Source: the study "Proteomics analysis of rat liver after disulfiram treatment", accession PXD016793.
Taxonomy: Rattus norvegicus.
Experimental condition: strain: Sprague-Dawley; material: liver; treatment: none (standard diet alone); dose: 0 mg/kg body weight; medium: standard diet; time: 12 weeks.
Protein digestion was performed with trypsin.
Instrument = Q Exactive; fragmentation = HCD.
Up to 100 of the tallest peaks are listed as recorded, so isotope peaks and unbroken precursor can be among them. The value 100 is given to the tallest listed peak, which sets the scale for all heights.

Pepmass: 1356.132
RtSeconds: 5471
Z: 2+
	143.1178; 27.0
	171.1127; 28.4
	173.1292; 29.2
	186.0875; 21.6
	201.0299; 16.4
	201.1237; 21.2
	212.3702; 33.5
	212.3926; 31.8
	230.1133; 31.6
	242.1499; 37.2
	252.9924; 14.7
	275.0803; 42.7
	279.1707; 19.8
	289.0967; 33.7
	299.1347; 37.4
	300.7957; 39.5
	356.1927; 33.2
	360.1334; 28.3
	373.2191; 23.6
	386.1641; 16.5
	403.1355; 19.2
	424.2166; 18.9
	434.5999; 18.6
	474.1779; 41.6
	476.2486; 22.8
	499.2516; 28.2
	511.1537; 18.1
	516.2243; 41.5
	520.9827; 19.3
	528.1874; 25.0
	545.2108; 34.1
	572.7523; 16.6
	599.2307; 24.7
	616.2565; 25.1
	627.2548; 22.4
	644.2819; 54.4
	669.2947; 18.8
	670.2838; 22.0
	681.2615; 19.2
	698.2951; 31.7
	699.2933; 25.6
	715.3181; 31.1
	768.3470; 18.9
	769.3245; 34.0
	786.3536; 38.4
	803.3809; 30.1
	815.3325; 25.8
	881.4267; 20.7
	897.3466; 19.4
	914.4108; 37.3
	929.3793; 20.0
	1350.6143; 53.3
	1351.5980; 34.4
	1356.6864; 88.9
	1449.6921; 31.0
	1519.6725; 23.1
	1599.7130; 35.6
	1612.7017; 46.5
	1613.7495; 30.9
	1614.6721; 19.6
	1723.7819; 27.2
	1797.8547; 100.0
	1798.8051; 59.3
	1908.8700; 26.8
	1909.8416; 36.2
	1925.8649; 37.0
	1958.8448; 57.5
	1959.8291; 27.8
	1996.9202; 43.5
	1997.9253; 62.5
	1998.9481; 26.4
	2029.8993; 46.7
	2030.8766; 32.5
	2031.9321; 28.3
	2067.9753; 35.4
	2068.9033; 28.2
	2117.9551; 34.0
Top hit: AVANC[Carbamidomethyl]QAAQGQYVHTGSSGAASTQSLF
P(correct): 0.99
Chemical formula: C113H175N35O41S; Cleavages seen: 15 of 26; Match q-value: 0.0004; Protein's organism: Rattus norvegicus; Neutral mass: 2710.249 Da; Peptide ends: one end was not made by the enzyme
Ion assignments: 143.1178: a2; 171.1127: b2; 173.1292: internal-SL-CO; 186.0875: internal-AN; 201.1237: internal-SL; 230.1133: internal-TQ; 242.1499: b3; 275.0803: internal-NC[Carbamidomethyl]; 279.1707: y2; 289.0967: internal-C[Carbamidomethyl]Q; 356.1927: b4; 360.1334: internal-C[Carbamidomethyl]QA; 403.1355: internal-NC[Carbamidomethyl]Q; 474.1779: internal-ANC[Carbamidomethyl]Q; 476.2486: y4-H2O; 516.2243: b5; 627.2548: b6-NH3; 644.2819: b6; 698.2951: b7-NH3; 699.2933: b7-NH3 iso1; 715.3181: b7; 768.3470: b8-H2O; 769.3245: b8-NH3; 786.3536: b8; 881.4267: y9; 914.4108: b9; 1350.6143: y14; 1449.6921: y15; 1599.7130: b15; 1723.7819: y17-NH3; 1797.8547: y18; 1908.8700: y19-NH3; 1925.8649: y19; 1958.8448: b20; 1996.9202: y20; 1997.9253: y20 iso1; 2029.8993: b21; 2067.9753: y21